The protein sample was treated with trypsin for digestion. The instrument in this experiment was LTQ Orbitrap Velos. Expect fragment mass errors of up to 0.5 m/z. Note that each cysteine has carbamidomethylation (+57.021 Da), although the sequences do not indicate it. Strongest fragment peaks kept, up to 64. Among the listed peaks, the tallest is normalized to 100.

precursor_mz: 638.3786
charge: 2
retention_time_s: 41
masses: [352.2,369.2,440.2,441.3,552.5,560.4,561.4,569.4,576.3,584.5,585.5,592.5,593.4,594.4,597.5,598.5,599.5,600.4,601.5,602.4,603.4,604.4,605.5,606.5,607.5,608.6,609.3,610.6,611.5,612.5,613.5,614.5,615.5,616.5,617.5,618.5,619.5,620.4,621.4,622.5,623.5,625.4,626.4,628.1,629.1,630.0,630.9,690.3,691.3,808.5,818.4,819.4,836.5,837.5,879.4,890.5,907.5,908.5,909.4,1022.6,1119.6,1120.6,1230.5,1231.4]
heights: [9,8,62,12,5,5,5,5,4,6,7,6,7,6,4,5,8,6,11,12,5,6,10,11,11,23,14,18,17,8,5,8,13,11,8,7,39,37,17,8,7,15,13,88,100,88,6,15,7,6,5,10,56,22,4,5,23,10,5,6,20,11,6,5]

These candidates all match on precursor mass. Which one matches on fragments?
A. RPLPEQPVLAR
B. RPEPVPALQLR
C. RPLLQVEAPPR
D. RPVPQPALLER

C. How many b and y ions does each candidate match? 6 for A, 4 for B, 10 for C and 4 for D.

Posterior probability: 99%
Identified fragments:
y3-NH3: 352.2
y3: 369.2
y4: 440.2
y4 iso1: 441.3
y10++: 560.4
y5: 569.4
parent-H2O++: 629.1
b6-NH3: 690.3
b6-NH3 iso1: 691.3
a7: 808.5
b7-H2O: 818.4
b7-NH3: 819.4
b7: 836.5
b7 iso1: 837.5
b8-NH3: 890.5
b8: 907.5
b8 iso1: 908.5
y9: 1022.6
y10: 1119.6
y10 iso1: 1120.6